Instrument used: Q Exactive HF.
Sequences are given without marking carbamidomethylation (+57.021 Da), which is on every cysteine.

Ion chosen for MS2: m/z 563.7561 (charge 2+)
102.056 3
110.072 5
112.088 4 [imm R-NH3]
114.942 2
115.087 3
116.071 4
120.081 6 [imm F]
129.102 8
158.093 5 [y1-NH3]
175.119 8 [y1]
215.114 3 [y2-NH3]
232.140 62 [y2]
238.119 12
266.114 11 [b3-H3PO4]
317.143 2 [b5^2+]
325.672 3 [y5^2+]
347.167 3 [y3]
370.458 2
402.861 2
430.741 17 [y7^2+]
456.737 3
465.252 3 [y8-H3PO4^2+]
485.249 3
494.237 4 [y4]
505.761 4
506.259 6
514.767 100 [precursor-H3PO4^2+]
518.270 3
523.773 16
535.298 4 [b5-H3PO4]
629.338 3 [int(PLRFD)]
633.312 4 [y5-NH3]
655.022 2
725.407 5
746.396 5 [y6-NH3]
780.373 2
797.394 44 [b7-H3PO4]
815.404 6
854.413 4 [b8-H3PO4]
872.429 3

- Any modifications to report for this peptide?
  Yes, it bears acetylation on the N-terminus and phosphorylation on S2.

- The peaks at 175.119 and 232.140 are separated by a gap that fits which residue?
  The spacing comes out at 57.021. That corresponds to glycine (G), residue mass 57.021.

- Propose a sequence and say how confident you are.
  1. (ac)-GS(ph)PLRFDGR	confident

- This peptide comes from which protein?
  Peroxisomal multifunctional enzyme type 2 (HSD17B4, P51659), residues 2 to 10.

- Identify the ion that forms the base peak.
  At m/z 514.767: precursor-H3PO4^2+, corresponding to the whole peptide after loss of phosphoric acid.

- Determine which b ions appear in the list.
  b5.